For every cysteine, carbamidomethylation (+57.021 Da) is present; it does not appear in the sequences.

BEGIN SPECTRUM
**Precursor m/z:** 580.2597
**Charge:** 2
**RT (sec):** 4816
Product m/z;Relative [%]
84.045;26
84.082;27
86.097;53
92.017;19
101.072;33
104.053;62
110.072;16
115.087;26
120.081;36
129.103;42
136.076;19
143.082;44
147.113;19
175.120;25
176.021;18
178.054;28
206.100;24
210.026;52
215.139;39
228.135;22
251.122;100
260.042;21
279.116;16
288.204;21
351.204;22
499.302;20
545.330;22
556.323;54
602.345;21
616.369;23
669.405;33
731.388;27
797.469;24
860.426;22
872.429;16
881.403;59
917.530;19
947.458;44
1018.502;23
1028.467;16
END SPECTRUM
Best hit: MFSDQAEFGK (strong)
Modifications: none | Intensity explained: 37% | Bonds covered: 4 of 9 | Protein match: Serpin 4 (Spn42Da, Q7K8Y5) | Taxon: Drosophila melanogaster | Measured neutral mass: 1158.505 Da | Stretches of unproven order: S3-E7, F8-G9
Peaks accounted for:
a2	251.122
imm. M	104.053
y8	881.403
y1-H2O	129.103
imm. F	120.081
imm. Q	101.072
imm. K-NH3	84.082
imm. E-H2O	84.045
y3	351.204
y1	147.113
y9	1028.467
b2	279.116
Probable second peptide in the scan: AAASEELQWR [z=2] - b2 143.082, y1 175.120, y4 602.345, y5 731.388, y6 860.426, y7 947.458, y8 1018.502

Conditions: The sample comes from Drosophila melanogaster. Conditions of this sample: material: whole larvae lysate; extract: anti-Myc immunoprecipitation. The peptides result from digestion with trypsin. Note that the instrument was Q Exactive.